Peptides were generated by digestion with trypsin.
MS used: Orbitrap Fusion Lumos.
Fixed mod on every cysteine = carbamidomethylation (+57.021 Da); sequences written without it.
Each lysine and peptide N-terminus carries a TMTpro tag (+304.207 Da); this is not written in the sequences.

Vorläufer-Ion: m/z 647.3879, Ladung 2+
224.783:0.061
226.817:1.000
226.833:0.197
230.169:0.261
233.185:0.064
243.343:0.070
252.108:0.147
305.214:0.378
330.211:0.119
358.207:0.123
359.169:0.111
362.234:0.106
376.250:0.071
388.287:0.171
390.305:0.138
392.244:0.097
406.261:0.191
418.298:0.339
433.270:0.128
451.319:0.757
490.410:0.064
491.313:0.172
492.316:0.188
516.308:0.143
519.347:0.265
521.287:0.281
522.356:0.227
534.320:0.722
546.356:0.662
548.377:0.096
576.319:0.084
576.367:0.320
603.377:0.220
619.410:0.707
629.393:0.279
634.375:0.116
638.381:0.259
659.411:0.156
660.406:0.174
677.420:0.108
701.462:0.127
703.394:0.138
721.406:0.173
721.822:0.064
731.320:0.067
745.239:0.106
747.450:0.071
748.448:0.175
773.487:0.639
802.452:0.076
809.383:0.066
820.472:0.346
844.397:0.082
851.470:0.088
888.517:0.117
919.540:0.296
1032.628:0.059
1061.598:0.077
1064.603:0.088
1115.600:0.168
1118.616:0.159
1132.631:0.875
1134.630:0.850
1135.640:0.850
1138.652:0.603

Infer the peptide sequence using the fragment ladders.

The precursor at m/z 647.3879, charge 2+, has a neutral mass of 1292.761 Da.

y series, read from the C-terminus, beginning at water plus a proton (19.018):
y ion 660.406: +641.388 = a gap, not read here
y ion 773.487: +113.081 = L/I
y ion 888.517: +115.030 = D
Intact peptide (MH+) less the final y ion: 405.25 = T with the terminal +304.21

b series read N-terminus first; origin at a proton (1.007):
b1 406.261: +405.254 = T with the terminal +304.21
b2 521.287: +115.026 = D
b3 634.375: +113.088 = L/I
b4 721.406: +87.031 = S
b5 820.472: +99.066 = V
b6 919.540: +99.068 = V
b7 1032.628: +113.088 = L/I
Remaining mass between the last b ion and MH+ - H2O: 243.13 = a gap (could be R + S, in either order)

That gives TDLSVVL[243.13 Da]; these steps do not settle the rest. Each L may be isoleucine.

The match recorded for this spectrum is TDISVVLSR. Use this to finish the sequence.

243.13 = SR (calculated 243.133)
The whole peptide comes to 1292.762 Da, against 1292.761 measured.

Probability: 0.99
Assignments:
660.406 → y6+
773.487 → y7+
888.517 → y8+
406.261 → b1+
521.287 → b2+
634.375 → b3+
721.406 → b4+
820.472 → b5+
919.540 → b6+
1032.628 → b7+
358.207 → y3-NH3+
703.394 → b4-H2O+
802.452 → b5-H2O+
638.381 → precursor-H2O++
305.214 → cleaved tag